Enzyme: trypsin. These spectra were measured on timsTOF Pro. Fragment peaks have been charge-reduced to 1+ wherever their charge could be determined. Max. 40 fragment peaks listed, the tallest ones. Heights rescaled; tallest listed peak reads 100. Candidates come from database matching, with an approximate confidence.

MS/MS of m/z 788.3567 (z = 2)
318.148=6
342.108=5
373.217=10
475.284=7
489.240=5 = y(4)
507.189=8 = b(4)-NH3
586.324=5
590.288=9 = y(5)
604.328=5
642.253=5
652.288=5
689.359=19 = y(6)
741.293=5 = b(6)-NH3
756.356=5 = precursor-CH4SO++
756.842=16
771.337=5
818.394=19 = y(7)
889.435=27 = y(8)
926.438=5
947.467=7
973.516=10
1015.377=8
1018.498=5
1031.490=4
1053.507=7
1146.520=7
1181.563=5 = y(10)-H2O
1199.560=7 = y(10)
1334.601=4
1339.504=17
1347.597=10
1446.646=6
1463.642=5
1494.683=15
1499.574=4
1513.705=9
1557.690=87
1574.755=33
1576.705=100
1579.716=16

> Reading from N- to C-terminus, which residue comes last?
R, that is, arginine.

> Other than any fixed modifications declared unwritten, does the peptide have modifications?
Yes, report oxidation on M3.

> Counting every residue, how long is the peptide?
The peptide is 13 residues long.

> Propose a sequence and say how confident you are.
QTM(ox)FYAEVTDAQR (high)

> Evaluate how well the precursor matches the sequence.
Compared with the calculated m/z (788.3590), the error amounts to -3.0 ppm.

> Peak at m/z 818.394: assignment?
m/z 818.394, ion y(7), the last 7 residues (EVTDAQR), charge 1+.

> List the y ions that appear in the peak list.
y4, y5, y6, y7, y8 and y10.

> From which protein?
Uridine diphosphate glucose pyrophosphatase NUDT14 (Nudt14, Q9D142), residues 153 to 165.